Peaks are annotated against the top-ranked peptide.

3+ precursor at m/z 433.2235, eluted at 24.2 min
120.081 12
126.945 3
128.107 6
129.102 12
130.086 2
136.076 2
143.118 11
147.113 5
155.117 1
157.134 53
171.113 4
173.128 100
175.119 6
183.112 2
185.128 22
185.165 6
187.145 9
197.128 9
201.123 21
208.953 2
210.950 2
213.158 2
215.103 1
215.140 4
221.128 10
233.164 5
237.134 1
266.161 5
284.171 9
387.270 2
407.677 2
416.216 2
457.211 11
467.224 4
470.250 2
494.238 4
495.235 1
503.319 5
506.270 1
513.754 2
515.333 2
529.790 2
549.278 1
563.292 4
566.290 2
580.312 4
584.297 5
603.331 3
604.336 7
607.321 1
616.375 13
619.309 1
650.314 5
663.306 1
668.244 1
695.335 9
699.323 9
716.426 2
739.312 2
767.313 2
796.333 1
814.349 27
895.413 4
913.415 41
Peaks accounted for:
  147.113 y(1) +K
  284.171 y(2) +H
  470.250 y(3) +W
  584.297 y(4) +N
  699.323 y(5) +D
  814.349 y(6) +D
  407.677 y(6)++
  913.415 y(7) +V
  457.211 y(7)++
  513.754 y(8)++ +I
  549.278 y(9)++ +A
  201.123 b(2) +TV
  129.102 y(1)-H2O
  130.086 y(1)-NH3
  266.161 y(2)-H2O
  796.333 y(6)-H2O
  895.413 y(7)-H2O
  183.112 b(2)-H2O
  173.128 a(2)
  143.118 int VA-CO
  157.134 int AI-CO
  171.113 int VA
  185.128 int AI
  185.165 int IV-CO
  213.158 int IV
  215.103 int VD
Leading candidate: TVAIVDDNWHK
How sure: 0.99
Mods: none
Elemental formula: C58H88N16O18
Error: +1.9 ppm
Backbone bonds with an ion: 9 of 10
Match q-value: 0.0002
Observed mass: 1296.649 Da

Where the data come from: For digestion, trypsin was used. Fragmentation by HCD.